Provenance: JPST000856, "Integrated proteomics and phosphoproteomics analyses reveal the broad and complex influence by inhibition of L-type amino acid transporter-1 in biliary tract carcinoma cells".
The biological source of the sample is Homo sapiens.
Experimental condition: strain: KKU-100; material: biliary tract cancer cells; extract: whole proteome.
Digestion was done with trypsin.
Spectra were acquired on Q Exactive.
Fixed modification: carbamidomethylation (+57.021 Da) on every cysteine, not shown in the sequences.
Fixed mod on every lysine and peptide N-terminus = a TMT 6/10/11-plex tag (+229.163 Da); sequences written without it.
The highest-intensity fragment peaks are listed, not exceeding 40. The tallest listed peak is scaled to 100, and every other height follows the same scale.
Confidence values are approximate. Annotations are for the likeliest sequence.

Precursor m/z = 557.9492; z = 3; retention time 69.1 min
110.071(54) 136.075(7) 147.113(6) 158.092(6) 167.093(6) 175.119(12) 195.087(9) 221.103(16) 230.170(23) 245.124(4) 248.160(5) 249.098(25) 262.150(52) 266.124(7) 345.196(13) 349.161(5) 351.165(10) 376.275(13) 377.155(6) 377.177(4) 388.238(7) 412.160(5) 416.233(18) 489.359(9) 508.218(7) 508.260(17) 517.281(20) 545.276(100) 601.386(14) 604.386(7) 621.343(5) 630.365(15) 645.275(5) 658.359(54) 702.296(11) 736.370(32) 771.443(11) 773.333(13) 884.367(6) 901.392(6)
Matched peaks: [(175.12, "y1"), (262.15, "y2"), (377.18, "y3"), (508.22, "y4"), (645.28, "y5"), (702.30, "y6"), (773.33, "y7"), (901.39, "y8"), (345.20, "b1"), (416.23, "b2"), (545.28, "b3"), (658.36, "b4"), (771.44, "b5"), (158.09, "y1-NH3"), (245.12, "y2-NH3"), (884.37, "y8-NH3"), (388.24, "a2"), (517.28, "a3"), (630.37, "a4"), (167.09, "int(GH-CO)"), (195.09, "int(GH)"), (266.12, "int(AGH)"), (110.07, "Imm-H"), (230.17, "cleaved tag")]
Sequence: DAELIQAGHMDSR (confident, 99%)
Monoisotopic mass: 1670.8249 Da
Matched intensity: 72%
Bonds covered: 12 of 12
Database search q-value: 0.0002
Organism: Homo sapiens